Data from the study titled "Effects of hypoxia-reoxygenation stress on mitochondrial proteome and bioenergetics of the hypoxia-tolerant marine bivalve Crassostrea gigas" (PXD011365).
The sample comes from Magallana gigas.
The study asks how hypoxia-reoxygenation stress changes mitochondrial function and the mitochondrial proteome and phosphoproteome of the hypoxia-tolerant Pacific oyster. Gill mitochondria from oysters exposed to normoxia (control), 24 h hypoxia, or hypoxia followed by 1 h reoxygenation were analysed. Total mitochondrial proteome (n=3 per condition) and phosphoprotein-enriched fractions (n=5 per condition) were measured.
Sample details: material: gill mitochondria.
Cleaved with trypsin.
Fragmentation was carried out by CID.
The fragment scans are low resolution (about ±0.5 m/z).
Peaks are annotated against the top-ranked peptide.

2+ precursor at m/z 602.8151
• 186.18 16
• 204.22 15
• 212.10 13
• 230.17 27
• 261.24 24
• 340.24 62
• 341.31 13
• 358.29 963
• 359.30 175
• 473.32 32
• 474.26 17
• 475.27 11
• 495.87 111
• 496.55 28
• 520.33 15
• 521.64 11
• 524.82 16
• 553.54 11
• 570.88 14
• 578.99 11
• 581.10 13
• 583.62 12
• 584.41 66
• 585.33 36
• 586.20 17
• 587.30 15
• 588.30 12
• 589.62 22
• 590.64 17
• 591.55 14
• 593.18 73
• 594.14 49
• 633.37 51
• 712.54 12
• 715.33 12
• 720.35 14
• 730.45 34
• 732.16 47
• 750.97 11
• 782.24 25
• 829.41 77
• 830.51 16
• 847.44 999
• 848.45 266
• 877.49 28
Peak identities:
y3: 261.24
y4: 358.29
y5: 473.32
y7: 730.45
y8: 877.49
y9++: 495.87
b7: 847.44
y4-H2O: 340.24
y6-NH3: 584.41
b7-H2O: 829.41
y4 isotope: 359.30
b7 isotope: 848.45
Candidates, best first: {"VDLFEKDPGGK": "confident, 99%"}
Modified residues: none
Formula: C54H85N13O18
Intensity explained: 81%
Cleavages seen: 6 of 10
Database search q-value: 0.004
Observed mass: 1203.616 Da
Residues whose order the peaks leave open: V1-D2, E5-K6, G9-K11